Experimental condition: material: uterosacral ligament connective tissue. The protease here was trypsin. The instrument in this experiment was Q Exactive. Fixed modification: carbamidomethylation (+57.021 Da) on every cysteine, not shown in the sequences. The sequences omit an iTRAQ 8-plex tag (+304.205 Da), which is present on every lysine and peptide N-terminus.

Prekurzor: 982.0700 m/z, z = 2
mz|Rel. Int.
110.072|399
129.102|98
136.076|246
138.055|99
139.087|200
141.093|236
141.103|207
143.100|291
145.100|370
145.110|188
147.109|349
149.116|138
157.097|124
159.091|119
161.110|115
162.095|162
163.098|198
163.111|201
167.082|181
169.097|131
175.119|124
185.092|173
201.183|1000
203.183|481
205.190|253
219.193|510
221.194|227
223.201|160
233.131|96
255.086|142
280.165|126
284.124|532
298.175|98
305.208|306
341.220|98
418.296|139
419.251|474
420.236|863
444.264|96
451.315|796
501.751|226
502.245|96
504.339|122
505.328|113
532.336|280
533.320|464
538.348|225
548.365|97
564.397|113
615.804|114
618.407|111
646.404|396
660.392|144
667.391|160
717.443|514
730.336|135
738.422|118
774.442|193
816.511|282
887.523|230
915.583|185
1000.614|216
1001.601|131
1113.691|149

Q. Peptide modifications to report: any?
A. None.

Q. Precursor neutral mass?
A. A neutral mass of 1962.125 Da follows from (m/z − 1.00728) × 2.

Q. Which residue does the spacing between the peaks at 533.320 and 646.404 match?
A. The match is leucine or isoleucine (L/I): gap 113.084, residue mass 113.084.

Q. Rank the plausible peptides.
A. DLLAVVFYGTEK, 0.99

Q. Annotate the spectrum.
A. immonium Y (136.08), tag ion (305.21), b1 (420.24), y1 (451.32), a2 (505.33), b2 (533.32), a3 (618.41), b3 (646.40), b4 (717.44), y4 (738.42), b5 (816.51), b6 (915.58)

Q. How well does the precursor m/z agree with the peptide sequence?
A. The calculated m/z equals 982.0716; accordingly, the error equals -1.7 ppm.

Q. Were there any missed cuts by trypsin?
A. None were missed.